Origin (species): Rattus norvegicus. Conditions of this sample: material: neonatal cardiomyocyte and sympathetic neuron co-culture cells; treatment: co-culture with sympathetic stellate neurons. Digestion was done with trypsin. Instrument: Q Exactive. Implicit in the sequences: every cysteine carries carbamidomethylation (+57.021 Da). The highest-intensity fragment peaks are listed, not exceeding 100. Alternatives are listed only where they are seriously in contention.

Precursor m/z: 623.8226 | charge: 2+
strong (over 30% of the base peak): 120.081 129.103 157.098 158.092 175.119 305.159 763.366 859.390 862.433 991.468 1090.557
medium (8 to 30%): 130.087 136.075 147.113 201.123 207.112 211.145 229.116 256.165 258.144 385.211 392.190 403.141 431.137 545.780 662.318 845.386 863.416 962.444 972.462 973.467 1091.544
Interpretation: GVVEVTHDLQK, carrying a sodium ion in place of a proton (+21.982 Da) at an undetermined site
Estimated probability: 90%
Explained peaks: y1+ (147.113), y5+ (662.318), y6+ (763.366), y7+ (862.433), y8+ (991.468), y9+ (1090.557), y9++ (545.780), b2+ (157.098), b3+ (256.165), b4+ (385.211), b8+ (859.390), b9+ (972.462), y1-NH3+ (130.087), y2-NH3+ (258.144), y8-H2O+ (973.467), a2+ (129.103), VT internal (201.123), VE internal (229.116)